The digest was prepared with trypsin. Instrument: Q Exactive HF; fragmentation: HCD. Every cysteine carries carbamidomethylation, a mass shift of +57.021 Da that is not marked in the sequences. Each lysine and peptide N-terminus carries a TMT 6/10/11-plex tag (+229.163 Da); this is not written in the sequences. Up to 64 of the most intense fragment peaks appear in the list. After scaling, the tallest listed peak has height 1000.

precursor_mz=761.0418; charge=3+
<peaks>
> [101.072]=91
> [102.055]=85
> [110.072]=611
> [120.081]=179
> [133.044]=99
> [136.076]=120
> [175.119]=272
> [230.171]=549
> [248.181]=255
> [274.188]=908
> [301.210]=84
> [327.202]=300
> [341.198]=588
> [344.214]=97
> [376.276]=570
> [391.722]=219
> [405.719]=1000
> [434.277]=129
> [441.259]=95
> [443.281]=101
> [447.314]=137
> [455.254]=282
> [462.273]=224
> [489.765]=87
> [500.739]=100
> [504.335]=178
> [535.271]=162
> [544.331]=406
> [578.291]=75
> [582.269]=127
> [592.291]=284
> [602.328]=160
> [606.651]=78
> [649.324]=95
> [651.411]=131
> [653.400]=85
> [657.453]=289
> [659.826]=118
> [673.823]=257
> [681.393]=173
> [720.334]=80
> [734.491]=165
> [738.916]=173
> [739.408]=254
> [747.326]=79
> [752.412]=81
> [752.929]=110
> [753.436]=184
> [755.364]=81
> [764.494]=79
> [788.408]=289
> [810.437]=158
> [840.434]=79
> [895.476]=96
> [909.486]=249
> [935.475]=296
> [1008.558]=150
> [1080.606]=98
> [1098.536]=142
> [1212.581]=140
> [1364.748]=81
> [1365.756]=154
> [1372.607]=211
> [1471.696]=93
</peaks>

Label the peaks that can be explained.
| m/z | ion |
|---|---|
| 102.055 | imm E |
| 110.072 | imm H |
| 120.081 | imm F |
| 133.044 | imm C(cam) |
| 136.076 | imm Y |
| 175.119 | y1 |
| 230.171 | cleaved tag |
| 274.188 | y2 |
| 341.198 | b5(2+) |
| 405.719 | b6(2+) |
| 455.254 | b7(2+) |
| 535.271 | b8(2+) |
| 544.331 | b4 |
| 592.291 | b9(2+) |
| 602.328 | y5 |
| 673.823 | b10(2+) |
| 681.393 | b5 |
| 755.364 | prec-NH3(3+) |
| 788.408 | y6 |
| 810.437 | b6 |
| 935.475 | y7 |
| 1098.536 | y8 |
| 1212.581 | y9 |
| 1372.607 | y10 |

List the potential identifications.
* GVTGHEVCNYFWNVDVR, 99%